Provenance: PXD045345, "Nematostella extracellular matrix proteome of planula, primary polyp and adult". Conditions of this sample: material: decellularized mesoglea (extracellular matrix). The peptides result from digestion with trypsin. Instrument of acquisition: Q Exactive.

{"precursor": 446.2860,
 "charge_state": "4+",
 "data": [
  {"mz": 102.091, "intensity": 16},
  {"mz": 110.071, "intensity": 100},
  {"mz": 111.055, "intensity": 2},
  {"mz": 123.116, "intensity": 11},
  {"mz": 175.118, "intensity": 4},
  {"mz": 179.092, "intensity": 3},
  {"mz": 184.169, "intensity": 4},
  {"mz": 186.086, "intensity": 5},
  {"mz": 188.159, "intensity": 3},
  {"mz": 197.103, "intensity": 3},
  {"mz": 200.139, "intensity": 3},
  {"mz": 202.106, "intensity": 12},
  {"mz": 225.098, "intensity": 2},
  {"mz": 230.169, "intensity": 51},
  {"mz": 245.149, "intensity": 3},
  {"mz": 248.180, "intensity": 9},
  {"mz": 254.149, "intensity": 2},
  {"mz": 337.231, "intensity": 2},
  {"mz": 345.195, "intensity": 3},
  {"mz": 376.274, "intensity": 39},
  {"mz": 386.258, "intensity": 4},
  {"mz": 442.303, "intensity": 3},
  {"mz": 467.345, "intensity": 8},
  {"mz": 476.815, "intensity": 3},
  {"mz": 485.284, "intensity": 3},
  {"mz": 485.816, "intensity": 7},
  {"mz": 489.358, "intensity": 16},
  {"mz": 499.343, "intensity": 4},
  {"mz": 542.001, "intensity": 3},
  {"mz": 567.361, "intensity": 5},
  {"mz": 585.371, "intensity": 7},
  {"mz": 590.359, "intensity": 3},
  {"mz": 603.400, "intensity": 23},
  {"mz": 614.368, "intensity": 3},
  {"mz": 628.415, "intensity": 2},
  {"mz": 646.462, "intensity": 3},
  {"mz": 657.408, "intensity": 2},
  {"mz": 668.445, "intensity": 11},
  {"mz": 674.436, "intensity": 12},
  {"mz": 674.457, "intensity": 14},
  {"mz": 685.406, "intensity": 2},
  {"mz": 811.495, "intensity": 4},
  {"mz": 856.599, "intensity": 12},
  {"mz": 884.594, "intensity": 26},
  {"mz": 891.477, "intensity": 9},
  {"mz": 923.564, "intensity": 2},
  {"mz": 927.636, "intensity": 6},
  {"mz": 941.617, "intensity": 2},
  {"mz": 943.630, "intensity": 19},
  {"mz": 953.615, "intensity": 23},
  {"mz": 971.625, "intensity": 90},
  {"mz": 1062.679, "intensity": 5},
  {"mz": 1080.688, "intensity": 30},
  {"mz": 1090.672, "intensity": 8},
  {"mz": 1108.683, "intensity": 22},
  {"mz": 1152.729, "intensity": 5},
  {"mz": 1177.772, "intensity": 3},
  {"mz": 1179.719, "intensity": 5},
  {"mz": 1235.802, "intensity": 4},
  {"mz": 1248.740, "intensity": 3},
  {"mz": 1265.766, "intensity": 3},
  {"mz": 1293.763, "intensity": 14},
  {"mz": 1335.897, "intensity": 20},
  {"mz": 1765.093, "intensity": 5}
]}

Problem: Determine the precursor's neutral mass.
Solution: From (m/z − 1.00728) × 4 we get 1781.115 Da.

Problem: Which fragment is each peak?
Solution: 376.274 -> y1 +K[TMT6plex], 489.358 -> y2 +I, 603.400 -> y3 +N, 674.436 -> y4 +A, 811.495 -> y5 +H, 674.457 -> b2 +[TMT6plex]-SK[TMT6plex], 386.258 -> b3++ +P, 884.594 -> b4 +L, 971.625 -> b5 +S, 1108.683 -> b6 +H, 1179.719 -> b7 +A, 590.359 -> b7++, 1293.763 -> b8 +N, 657.408 -> y4-NH3, 953.615 -> b5-H2O, 1090.672 -> b6-H2O, 646.462 -> a2, 856.599 -> a4, 943.630 -> a5, 1080.688 -> a6, 1265.766 -> a8, 186.086 -> int(AN), 197.103 -> int(SH-CO), 225.098 -> int(SH), 110.071 -> imm. H, 230.169 -> intact tag

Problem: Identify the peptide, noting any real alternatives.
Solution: [TMT6plex]-SK[TMT6plex]PLSHANIK[TMT6plex] [99%]

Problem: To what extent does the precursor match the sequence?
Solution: +1.0 ppm, based on a calculated m/z of 446.2856.

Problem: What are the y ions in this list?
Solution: y1, y2, y3, y4 and y5.